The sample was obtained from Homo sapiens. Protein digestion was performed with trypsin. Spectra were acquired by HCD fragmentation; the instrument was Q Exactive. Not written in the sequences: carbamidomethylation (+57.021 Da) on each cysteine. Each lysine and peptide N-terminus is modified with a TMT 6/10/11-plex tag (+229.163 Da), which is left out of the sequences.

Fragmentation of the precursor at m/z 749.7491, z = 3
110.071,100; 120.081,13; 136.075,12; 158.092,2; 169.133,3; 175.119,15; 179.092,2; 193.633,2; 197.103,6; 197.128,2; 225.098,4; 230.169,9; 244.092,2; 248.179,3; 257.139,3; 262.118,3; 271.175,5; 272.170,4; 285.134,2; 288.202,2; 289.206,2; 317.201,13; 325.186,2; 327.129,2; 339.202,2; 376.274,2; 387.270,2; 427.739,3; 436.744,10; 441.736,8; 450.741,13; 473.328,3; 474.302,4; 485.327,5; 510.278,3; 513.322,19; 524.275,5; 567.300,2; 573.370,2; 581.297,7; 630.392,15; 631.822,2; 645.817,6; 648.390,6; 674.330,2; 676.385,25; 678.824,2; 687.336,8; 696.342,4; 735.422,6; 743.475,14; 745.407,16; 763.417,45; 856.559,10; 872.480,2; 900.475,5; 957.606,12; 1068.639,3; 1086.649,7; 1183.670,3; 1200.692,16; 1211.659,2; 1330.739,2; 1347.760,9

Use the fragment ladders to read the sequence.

For precursor m/z 749.7491 and charge 3+: neutral mass 2246.225 Da.

The y series goes from the C-terminus, and its starting value is water plus a proton (19.018):
y1 175.119: +156.101 = R
y2 288.202: +113.083 = L/I
y3 387.270: +99.068 = V
y4 474.302: +87.032 = S
y5 573.370: +99.068 = V
y6 630.392: +57.022 = G
y7 743.475: +113.083 = L/I
y8 856.559: +113.084 = L/I
y9 957.606: +101.047 = T
y10 1086.649: +129.043 = E
y11 1200.692: +114.043 = N
y12 1347.760: +147.068 = F
The whole peptide (MH+) lies 899.47 above the last y ion, matching residues left unassigned

Stepping through the b ions from the N-terminus, beginning from a proton (1.007):
b1 317.201: +316.194 = S with the terminal +229.16
b3 513.322: +196.121 = tentatively P + V, order unknown
b4 676.385: +163.063 = Y
b5 763.417: +87.032 = S
b6 900.475: +137.058 = H

That gives S[196.121]YSHFNETLLGVSVLR; these steps do not settle the rest. Each L may be isoleucine.

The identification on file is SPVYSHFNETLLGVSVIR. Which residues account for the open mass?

196.121: PV, 196.121 by calculation
Calculated mass 2246.226 Da; observed 2246.225 Da.

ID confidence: 99%
Identified fragments:
110.071,imm H
763.417,b5
676.385,b4
513.322,b3
745.407,b5-18
1200.692,y11
175.119,y1
630.392,y6
743.475,y7
120.081,imm F
317.201,b1
450.741,b6^2
136.075,imm Y
957.606,y9
856.559,y8
1347.760,y12
230.169,whole tag
687.336,b10-18^2
441.736,b6-18^2
581.297,b8^2
1086.649,y10
735.422,a5
648.390,a4
197.103,internal-SH-28
645.817,b9^2
524.275,b7^2
485.327,a3
271.175,y2-17
900.475,b6
696.342,b10^2
474.302,y4
225.098,internal-SH
1068.639,y10-18
1183.670,y11-17
257.139,internal-HF-28
262.118,internal-FN
169.133,internal-PV-28
289.206,a1
285.134,internal-HF
872.480,a6
573.370,y5
197.128,internal-PV
1330.739,y12-17
158.092,y1-17
288.202,y2
244.092,internal-NE
387.270,y3